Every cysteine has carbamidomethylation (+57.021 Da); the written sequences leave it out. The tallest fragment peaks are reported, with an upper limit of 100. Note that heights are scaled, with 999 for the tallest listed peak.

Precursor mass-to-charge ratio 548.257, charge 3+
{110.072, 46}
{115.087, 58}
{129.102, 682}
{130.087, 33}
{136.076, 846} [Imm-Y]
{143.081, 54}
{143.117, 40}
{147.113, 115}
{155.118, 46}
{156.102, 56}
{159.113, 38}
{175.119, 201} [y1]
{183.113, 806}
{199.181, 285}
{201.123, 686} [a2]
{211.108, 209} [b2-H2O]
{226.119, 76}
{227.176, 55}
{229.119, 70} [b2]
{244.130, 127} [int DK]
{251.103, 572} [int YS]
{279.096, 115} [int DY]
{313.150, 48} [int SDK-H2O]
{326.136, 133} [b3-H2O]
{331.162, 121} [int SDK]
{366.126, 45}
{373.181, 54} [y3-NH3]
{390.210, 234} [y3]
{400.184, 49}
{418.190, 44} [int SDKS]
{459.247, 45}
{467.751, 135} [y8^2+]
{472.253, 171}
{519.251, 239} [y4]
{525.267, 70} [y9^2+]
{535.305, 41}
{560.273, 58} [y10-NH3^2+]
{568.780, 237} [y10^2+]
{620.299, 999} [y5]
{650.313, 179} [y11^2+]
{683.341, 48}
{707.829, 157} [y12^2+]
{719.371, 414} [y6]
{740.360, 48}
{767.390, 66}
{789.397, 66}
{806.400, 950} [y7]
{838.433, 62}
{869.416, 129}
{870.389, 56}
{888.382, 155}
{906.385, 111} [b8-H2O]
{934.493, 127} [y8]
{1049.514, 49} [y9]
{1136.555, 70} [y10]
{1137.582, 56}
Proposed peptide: EVDYSDKSVTENTR
Match confidence: 99%
PTMs: none
Chemical formula: C67H107N19O29
Theoretical neutral mass: 1641.7482 Da
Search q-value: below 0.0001
Taxon: Solanum lycopersicum
Measured neutral mass: 1641.749 Da

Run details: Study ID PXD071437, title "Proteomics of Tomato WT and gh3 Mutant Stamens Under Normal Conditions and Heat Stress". Sample: Solanum lycopersicum. Experimental condition: strain: Micro-Tom; material: stamens from 10 mm floral buds. The protein sample was treated with trypsin for digestion. Data acquired on Q Exactive.